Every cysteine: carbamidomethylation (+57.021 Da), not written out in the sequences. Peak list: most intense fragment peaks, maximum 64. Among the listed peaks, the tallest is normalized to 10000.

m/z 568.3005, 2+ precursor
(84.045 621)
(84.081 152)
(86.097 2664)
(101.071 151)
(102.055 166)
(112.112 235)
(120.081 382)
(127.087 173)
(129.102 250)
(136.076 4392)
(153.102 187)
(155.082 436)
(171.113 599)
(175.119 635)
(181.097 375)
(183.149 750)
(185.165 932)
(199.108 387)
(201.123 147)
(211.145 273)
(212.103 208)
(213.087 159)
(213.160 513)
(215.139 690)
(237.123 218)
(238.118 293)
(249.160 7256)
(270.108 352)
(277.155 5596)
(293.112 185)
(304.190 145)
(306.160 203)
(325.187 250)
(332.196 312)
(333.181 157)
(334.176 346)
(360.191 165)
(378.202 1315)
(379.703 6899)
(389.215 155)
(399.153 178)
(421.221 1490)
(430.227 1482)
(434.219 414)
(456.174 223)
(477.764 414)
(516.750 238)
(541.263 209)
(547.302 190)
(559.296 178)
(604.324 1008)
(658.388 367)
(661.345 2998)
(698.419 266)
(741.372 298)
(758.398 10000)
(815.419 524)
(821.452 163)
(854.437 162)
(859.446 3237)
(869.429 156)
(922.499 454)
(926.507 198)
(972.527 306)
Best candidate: YLTPGGLQMR
How sure: 99%
Modifications: none
Calculated monoisotopic mass: 1134.5856 Da
Error: +0.8 ppm
Explained intensity: 85%
Protein match: Phycobiliprotein ApcE (apcE, Q55544)
Protein's organism: Synechocystis sp.
Residues whose order the peaks leave open: none
Labelled peaks: imm(Q-NH3) (84.05); imm(L/I) (86.10); imm(Q) (101.07); internal PG-CO (127.09); imm(Y) (136.08); internal PG (155.08); internal GL (171.11); y1 (175.12); internal TP-H2O (181.10); internal TP (199.11); internal PGG (212.10); internal LT (215.14); a2 (249.16); b2 (277.16); y2 (306.16); internal PGGL (325.19); b3-H2O (360.19); b3 (378.20); y7++ (379.70); y8-H2O++ (421.22); y8++ (430.23); y3 (434.22); y9-H2O++ (477.76); y4 (547.30); precursor-H2O++ (559.30); y5 (604.32); y6 (661.35); y7-NH3 (741.37); y7 (758.40); y8 (859.45); y9 (972.53)

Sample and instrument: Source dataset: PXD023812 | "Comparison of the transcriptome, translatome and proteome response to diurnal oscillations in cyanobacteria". Source organism: Synechocystis sp. PCC 6803 substr. GT-I. Sample conditions: strain: PCC 6803 substrain GT-I; material: cells; medium: BG-11; setting: turbidostat photobioreactor, artificial day-night light regime, 7% CO2. The protein sample was treated with trypsin for digestion. MS instrument: Q Exactive HF | fragmentation: HCD.